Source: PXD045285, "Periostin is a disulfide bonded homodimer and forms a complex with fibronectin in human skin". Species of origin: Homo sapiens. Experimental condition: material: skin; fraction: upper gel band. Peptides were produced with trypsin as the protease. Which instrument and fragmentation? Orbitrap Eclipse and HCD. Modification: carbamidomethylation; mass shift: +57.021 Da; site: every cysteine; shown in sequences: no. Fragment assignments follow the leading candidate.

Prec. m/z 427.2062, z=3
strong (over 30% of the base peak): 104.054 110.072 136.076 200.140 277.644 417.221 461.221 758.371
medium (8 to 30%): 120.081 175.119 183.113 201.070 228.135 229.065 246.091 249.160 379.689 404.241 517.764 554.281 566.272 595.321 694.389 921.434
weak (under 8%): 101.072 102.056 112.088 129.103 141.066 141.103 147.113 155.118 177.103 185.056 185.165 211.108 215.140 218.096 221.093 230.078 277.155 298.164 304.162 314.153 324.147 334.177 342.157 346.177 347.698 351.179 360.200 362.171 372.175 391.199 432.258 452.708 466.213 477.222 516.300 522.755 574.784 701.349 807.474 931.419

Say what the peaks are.
175.119 y1+ +R
360.200 y3+ +GQ
417.221 y4+ +G
554.281 y5+ +H
277.644 y5++
701.349 y6+ +F
351.179 y6++
758.371 y7+ +G
379.689 y7++
921.434 y8+ +Y
461.221 y8++
517.764 y9++ +L
574.784 y10++ +N
246.091 b2+ +MN
452.708 y8-NH3++
566.272 y10-NH3++
229.065 b2-NH3+
218.096 a2+
200.140 internal NL-CO
221.093 internal YG
228.135 internal NL
249.160 internal LY-CO
277.155 internal LY
334.177 internal LYG
342.157 internal GFH
391.199 internal NLY
101.072 imm(Q)
104.054 imm(M)
110.072 imm(H)
112.088 imm(R-NH3)
120.081 imm(F)
136.076 imm(Y)

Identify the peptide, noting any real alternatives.
MNLYGFHGGQR
P(correct): 99%

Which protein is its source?
Tenascin-X (TNXB, P22105), residues 2053 to 2063.